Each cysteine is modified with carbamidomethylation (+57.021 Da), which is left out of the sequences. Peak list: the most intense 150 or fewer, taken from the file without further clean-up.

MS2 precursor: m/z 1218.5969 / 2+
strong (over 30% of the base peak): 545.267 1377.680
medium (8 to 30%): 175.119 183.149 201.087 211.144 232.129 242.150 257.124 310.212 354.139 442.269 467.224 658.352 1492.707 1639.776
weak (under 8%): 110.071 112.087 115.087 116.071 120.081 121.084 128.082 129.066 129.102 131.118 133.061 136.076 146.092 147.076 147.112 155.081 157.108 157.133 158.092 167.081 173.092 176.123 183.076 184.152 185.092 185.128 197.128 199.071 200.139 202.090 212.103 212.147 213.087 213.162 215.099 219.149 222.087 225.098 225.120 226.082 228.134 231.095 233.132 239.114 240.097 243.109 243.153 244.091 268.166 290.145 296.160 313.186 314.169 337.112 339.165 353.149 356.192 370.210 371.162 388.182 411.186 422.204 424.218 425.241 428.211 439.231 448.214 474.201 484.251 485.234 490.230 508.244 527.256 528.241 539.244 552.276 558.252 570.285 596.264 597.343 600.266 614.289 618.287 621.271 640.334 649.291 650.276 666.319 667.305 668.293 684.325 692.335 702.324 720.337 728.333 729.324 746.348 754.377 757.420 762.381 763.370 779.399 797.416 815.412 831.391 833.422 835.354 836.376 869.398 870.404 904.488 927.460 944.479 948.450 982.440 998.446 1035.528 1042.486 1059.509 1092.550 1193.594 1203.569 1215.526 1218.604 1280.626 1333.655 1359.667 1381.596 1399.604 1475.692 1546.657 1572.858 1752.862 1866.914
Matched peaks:
y1 +R	175.119
y2 +D	290.145
y4 +GT	448.214
y5 +P	545.267
y6 +I	658.352
y7 +V	757.420
y8 +F	904.488
y9 +M	1035.528
y10 +G	1092.550
y11 +T	1193.594
y12 +S	1280.626
y13 +P	1377.680
y14 +D	1492.707
y15 +F	1639.776
y16 +L	1752.862
y17 +N	1866.914
b2 +EA	201.087
b3 +I	314.169
b5 +QQ	570.285
b6 +N	684.325
b7 +L	797.416
b8 +F	944.479
b9 +D	1059.509
y1-H2O	157.108
y1-NH3	158.092
y5-H2O	527.256
y5-NH3	528.241
y6-H2O	640.334
y13-H2O	1359.667
y14-NH3	1475.692
b2-H2O	183.076
b3-H2O	296.160
b4-H2O	424.218
b5-H2O	552.276
b6-H2O	666.319
b6-NH3	667.305
b7-H2O	779.399
b8-NH3	927.460
b9-NH3	1042.486
a2	173.092
precursor(2+)	1218.604
internal PG	155.081
internal AI-CO	157.133
internal PS-H2O	167.081
internal IP-CO	183.149
internal PS	185.092
internal AI	185.128
internal NL-CO	200.139
internal IP	211.144
internal DP	213.087
internal NL	228.134
internal IQ	242.150
internal QN	243.109
internal QQ	257.124
internal IPG	268.166
internal VIP	310.212
internal AIQ	313.186
internal QNL	356.192
internal IQQ	370.210
internal PSTGM	474.201
internal IQQN	484.251
internal NLFD	490.230
internal PSTGMF	621.271
imm. R-NH3	112.087
imm. F	120.081
imm. F 13C	121.084
y1 13C	176.123
internal IP-CO 13C	184.152
b2 13C	202.090
internal IP 13C	212.147
internal IQ 13C	243.153
Leading candidate: EAIQQNLFDPSTGMFVIPGTDR
Conf.: almost certain
Competing matches: none found
Modified residues: none | Share of listed intensity explained: 72% | Cleavages seen: 18 of 21 | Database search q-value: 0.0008 | Measured neutral mass: 2435.179 Da | Residues the ladder does not order: E1-A2, G19-T20

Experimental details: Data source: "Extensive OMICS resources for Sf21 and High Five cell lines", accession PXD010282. Species listed for the study: Spodoptera frugiperda and Trichoplusia ni. The peptides result from digestion with trypsin. Where isotope peaks gave a fragment's charge, it was converted to its singly charged m/z.